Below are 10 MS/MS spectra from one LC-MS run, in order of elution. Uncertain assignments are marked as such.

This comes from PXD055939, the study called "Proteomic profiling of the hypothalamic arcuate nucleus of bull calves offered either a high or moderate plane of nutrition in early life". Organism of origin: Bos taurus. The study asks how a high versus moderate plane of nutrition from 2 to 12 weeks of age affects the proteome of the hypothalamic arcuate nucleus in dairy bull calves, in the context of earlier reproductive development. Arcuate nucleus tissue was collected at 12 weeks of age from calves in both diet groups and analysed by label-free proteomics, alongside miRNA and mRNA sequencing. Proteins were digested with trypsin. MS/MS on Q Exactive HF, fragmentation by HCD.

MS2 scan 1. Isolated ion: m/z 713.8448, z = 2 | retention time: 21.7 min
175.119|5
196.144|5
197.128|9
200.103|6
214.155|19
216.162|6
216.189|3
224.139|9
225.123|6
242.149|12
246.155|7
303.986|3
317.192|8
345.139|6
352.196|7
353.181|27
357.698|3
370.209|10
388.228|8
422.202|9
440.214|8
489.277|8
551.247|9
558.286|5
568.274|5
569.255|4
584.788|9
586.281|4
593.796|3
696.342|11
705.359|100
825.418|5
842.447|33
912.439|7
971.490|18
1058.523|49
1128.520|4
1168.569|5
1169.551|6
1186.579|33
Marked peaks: y5 = 558.286; y8 = 912.439; y10 = 1128.520; b2 = 200.103
Possible identities:
1) AQVSEPQEPGQEK	fairly high, 90%
Modified residues: none
Calculated monoisotopic mass: 1425.6736 Da
Taxon: Bos taurus
Neutral mass: 1425.675 Da
Probable co-eluting peptide: QLQSEQPQTAAAR (2+), giving y1 = 175.119; b2 = 242.149; y2 = 246.155; y3 = 317.192; b3 = 370.209; y4 = 388.228; y5 = 489.277; b5 = 586.281; y8 = 842.447; y9 = 971.490; y10 = 1058.523; y11 = 1186.579

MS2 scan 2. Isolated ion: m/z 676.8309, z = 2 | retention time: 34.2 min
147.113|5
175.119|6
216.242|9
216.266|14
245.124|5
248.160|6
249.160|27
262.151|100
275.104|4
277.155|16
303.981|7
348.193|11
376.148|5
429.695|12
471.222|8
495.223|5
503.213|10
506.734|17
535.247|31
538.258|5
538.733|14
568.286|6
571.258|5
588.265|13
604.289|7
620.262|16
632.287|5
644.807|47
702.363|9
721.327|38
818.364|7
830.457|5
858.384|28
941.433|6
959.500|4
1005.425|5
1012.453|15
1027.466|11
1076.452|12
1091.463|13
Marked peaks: y1 = 147.113; y2 = 248.160; y6 = 702.363; y7 = 830.457; y8 = 959.500; b2-H2O = 275.104; b3-H2O = 376.148
Possible identities:
1) [+42.0106]-SYTEKPDEITK	fairly high, 90%
Modified residues: acetylation on the N-terminus
Calculated monoisotopic mass: 1351.6507 Da
Taxon: Bos taurus
Neutral mass: 1351.647 Da
Probable co-eluting peptide: IYAM[+15.9949]HWGTDSR (2+), giving y1 = 175.119; y2 = 262.151; b2 = 277.155; b3 = 348.193; b4 = 495.223; y5 = 535.247; b5 = 632.287; y6 = 721.327; b6 = 818.364; y7 = 858.384; y9 = 1076.452; b9 = 1091.463

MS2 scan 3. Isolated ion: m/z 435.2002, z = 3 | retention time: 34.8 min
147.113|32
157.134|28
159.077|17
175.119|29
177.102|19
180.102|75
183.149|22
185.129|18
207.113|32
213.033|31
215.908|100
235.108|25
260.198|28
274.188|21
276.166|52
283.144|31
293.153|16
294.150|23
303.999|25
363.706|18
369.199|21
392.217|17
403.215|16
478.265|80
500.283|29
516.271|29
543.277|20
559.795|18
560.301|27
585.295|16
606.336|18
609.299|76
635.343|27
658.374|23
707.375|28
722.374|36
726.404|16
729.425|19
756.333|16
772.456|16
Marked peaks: y1 = 175.119; y3 = 369.199; y4 = 516.271; y6 = 726.404; y6²⁺ = 363.706; y7²⁺ = 392.217
Possible identities:
1) SC[+57.0215]DASGPLFHGR	fairly high, 90%
Modified residues: carbamidomethylation on C2
Calculated monoisotopic mass: 1302.5775 Da
Taxon: Bos taurus
Neutral mass: 1302.579 Da

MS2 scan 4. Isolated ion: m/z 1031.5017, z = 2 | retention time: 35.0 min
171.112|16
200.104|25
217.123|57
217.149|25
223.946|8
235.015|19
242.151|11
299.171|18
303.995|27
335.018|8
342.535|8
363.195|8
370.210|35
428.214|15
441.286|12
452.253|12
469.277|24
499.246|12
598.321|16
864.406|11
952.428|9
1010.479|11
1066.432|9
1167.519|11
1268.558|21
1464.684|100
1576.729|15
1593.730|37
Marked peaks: y9 = 864.406; y12 = 1167.519; y13 = 1268.558; y15 = 1464.684; y16 = 1593.730; b2 = 171.112; b3 = 242.151; b4 = 370.210; b5 = 469.277; b6 = 598.321; b5-NH3 = 452.253; a5 = 441.286; AQ internal = 200.104; VAQ internal = 299.171; AQVE internal = 428.214
Possible identities:
1) AVAQVEPVTTSDSQTTDGAGK	fairly high, 90%
Modified residues: none
Calculated monoisotopic mass: 2060.9862 Da
Taxon: Bos taurus
Neutral mass: 2060.989 Da

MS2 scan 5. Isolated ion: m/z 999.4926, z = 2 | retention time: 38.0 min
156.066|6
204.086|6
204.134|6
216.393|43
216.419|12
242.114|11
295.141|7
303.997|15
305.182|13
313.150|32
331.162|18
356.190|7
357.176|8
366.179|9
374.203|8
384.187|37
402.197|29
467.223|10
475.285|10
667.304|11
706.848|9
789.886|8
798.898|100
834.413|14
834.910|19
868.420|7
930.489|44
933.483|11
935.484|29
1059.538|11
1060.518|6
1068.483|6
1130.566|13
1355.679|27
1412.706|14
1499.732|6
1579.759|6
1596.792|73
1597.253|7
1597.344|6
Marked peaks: y2 = 204.134; y3 = 305.182; y5 = 475.285; y9 = 930.489; y10 = 1059.538; y11 = 1130.566; y14 = 1355.679; y15 = 1412.706; y15²⁺ = 706.848; y16 = 1499.732; y17 = 1596.792; y17²⁺ = 798.898; y18²⁺ = 834.413; b4 = 331.162; b5 = 402.197; b11 = 868.420; b13 = 1068.483; y17-NH3 = 1579.759; y17-H2O²⁺ = 789.886; b3-H2O = 242.114; b4-H2O = 313.150; b5-H2O = 384.187; a5 = 374.203; PSGPGA internal = 467.223; y18²⁺ M+1 = 834.910
Possible identities:
1) SATAAPSGPGAAEPTQEGLTGK	high, 99%
Modified residues: none
Calculated monoisotopic mass: 1996.9702 Da
Taxon: Bos taurus
Neutral mass: 1996.971 Da

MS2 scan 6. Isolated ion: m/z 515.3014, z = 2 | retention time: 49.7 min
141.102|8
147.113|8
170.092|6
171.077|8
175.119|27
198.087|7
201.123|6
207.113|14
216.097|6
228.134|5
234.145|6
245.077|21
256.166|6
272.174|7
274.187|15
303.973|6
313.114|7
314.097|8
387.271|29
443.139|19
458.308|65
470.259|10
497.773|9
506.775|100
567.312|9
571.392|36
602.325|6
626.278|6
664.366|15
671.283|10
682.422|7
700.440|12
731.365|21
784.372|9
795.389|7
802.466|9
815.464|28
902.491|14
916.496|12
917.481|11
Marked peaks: y1 = 147.113; y2 = 234.145; y7 = 802.466; b2 = 228.134
Possible identities:
1) INNDLLISK	fairly high, 90%
Modified residues: none
Calculated monoisotopic mass: 1028.5866 Da
Taxon: Bos taurus
Neutral mass: 1028.588 Da
Probable co-eluting peptide: QSDELALVR (2+), giving y1 = 175.119; b2 = 216.097; y2 = 274.187; y3 = 387.271; y4 = 458.308; y5 = 571.392; y6 = 700.440; y7 = 815.464; y8 = 902.491

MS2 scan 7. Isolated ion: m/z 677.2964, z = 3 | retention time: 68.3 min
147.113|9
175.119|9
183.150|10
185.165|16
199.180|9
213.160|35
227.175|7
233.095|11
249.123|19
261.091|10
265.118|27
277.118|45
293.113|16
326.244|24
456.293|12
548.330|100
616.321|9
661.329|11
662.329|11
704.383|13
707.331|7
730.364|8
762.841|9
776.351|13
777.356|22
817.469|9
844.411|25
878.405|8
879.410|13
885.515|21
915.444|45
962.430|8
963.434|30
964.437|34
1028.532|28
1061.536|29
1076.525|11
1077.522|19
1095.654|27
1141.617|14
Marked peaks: y1 = 175.119; y12²⁺ = 707.331; y15²⁺ = 878.405; y7-H2O = 844.411; y13-NH3²⁺ = 762.841
Possible identities:
1) NC[+57.0215]DVQGLEHDMEEINAR	low, 60%
Neutral mass: 2028.867 Da
Probable co-eluting peptide: LVILANNC[+57.0215]PALR (2+), giving b2 = 213.160; b3 = 326.244; y4 = 456.293; y5 = 616.321; y6 = 730.364; y8 = 915.444; y9 = 1028.532; y10 = 1141.617

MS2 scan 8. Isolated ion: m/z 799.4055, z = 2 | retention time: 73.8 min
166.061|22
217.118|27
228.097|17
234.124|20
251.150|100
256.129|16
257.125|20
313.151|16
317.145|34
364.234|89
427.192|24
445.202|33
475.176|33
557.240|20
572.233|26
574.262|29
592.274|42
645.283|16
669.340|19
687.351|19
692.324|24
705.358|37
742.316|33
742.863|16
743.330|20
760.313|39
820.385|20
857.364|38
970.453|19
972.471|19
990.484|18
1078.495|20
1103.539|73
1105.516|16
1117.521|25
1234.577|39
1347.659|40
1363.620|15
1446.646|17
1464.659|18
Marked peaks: y6 = 692.324; y10 = 1103.539; y11 = 1234.577; y12 = 1347.659; y13²⁺ = 742.863; b2 = 251.150; b3 = 364.234
Possible identities:
1) IHIMPSLNPDGFEK	fairly high, 90%
Modified residues: none
Calculated monoisotopic mass: 1596.7970 Da
Taxon: Bos taurus
Neutral mass: 1596.796 Da

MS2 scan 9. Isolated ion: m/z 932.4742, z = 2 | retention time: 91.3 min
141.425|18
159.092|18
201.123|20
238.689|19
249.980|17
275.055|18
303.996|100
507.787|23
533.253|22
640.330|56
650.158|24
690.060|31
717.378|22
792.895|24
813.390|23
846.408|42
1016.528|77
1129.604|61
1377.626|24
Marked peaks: y4 = 533.253; y6 = 717.378; y7 = 846.408; y9 = 1016.528; y10 = 1129.604
Possible identities:
1) TTEQFQLAVEALEQEK	fairly high, 90%
Modified residues: none
Calculated monoisotopic mass: 1862.9262 Da
Taxon: Bos taurus
Neutral mass: 1862.934 Da

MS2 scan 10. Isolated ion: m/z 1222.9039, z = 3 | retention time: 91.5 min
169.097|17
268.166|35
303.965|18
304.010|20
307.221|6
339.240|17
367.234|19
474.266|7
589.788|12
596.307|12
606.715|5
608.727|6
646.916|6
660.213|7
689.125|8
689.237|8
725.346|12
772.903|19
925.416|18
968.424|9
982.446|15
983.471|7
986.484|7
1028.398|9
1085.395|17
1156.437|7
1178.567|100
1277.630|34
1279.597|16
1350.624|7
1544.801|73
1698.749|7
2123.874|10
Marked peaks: y4 = 474.266; y8 = 968.424; y10 = 1178.567; y10²⁺ = 589.788; y11 = 1277.630; y14 = 1544.801; y14²⁺ = 772.903; b6 = 596.307; b7 = 725.346; b9 = 925.416; b10 = 982.446; b13 = 1279.597; b14 = 1350.624; PA internal = 169.097; PAV internal = 268.166; PAVV internal = 367.234
Possible identities:
1) QEPAAVEEAGPAEANEDDADIPAVVPLSEYDAVER	fairly high, 90%
Modified residues: none
Calculated monoisotopic mass: 3665.6857 Da
Taxon: Bos taurus
Neutral mass: 3665.690 Da